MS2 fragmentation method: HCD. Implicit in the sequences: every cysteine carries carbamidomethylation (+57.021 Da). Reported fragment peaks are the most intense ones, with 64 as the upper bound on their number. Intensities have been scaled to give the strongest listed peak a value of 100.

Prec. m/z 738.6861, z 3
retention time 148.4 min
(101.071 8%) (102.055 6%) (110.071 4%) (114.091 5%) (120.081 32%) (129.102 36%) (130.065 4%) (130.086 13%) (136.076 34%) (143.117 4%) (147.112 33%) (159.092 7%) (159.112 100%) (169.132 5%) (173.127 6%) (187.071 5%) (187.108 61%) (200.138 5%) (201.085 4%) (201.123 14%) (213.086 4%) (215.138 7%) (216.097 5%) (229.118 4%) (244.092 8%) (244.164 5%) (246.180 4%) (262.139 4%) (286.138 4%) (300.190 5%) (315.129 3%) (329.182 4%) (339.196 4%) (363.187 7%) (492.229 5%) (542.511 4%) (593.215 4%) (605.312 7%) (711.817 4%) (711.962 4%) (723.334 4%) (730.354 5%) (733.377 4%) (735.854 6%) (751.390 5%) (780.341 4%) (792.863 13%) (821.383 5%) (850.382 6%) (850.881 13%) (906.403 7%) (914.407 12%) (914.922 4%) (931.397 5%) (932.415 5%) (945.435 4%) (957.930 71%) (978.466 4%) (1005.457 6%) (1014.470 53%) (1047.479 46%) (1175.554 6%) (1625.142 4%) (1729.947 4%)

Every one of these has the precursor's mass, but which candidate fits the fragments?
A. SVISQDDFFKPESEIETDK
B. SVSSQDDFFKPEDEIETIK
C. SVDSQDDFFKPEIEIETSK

The answer is A. The b and y ion matches total 14 for A, 3 for B and 3 for C.

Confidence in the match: near certain
Fragment matches:
- y1, 147.112
- y2, 262.139
- y3, 363.187
- y4, 492.229
- y5, 605.312
- y7, 821.383
- y9, 1047.479
- y13^2, 792.863
- y14^2, 850.382
- y15^2, 914.407
- y16^2, 957.930
- y17^2, 1014.470
- b2, 187.108
- b3, 300.190
- y1-H2O, 129.102
- y1-NH3, 130.086
- y8-H2O, 932.415
- y17-H2O^2, 1005.457
- a2, 159.112
- internal IS-CO, 173.127
- internal IS, 201.123
- internal SQ, 216.097
- internal QD, 244.092
- internal ISQ, 329.182
- immonium Q, 101.071
- immonium E, 102.055
- immonium F, 120.081